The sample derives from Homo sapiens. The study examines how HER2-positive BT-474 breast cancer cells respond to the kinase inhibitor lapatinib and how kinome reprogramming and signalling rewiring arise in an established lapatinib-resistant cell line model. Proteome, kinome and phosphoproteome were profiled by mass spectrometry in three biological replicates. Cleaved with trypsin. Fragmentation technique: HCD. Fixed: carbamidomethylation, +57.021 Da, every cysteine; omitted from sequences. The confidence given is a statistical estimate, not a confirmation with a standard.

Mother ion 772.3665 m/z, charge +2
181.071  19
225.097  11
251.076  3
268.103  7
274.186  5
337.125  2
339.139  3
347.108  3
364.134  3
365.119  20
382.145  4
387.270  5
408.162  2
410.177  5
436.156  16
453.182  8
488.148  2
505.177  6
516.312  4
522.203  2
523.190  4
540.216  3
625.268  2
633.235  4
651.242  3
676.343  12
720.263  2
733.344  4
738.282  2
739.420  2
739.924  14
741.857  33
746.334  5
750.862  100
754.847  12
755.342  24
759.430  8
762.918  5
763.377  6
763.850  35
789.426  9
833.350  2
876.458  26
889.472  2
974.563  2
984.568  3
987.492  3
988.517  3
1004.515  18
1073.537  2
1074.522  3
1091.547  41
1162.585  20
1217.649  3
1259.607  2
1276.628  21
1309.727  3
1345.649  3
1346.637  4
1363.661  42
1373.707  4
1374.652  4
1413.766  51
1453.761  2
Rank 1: [Carbamyl]-HSNASQSLCEIVR
Certainty: confident, 99%
Modified residues: carbamylation on the N-terminus
Molecular formula: C61H102N22O23S
Monoisotopic mass: 1542.7209 Da
From protein: Serine/threonine-protein phosphatase 6 regulatory subunit 3 (PPP6R3, Q5H9R7)
Taxon: Homo sapiens
Precursor neutral mass: 1542.718 Da
Order taken from the database: V12-R13
Ion assignments: 181.07 = b1+, 268.10 = b2+, 274.19 = y2+, 364.13 = b3-H2O+, 365.12 = b3-NH3+, 382.15 = b3+, 387.27 = y3+, 436.16 = b4-NH3+, 453.18 = b4+, 516.31 = y4+, 522.20 = b5-H2O+, 523.19 = b5-NH3+, 540.22 = b5+, 651.24 = b6-NH3+, 676.34 = y5+, 738.28 = b7-NH3+, 763.85 = precursor-NH3++, 789.43 = y6+, 876.46 = y7+, 987.49 = y8-NH3+, 1004.52 = y8+, 1073.54 = y9-H2O+, 1074.52 = y9-NH3+, 1091.55 = y9+, 1162.59 = y10+, 1259.61 = y11-NH3+, 1276.63 = y11+, 1345.65 = y12-H2O+, 1346.64 = y12-NH3+, 1363.66 = y12+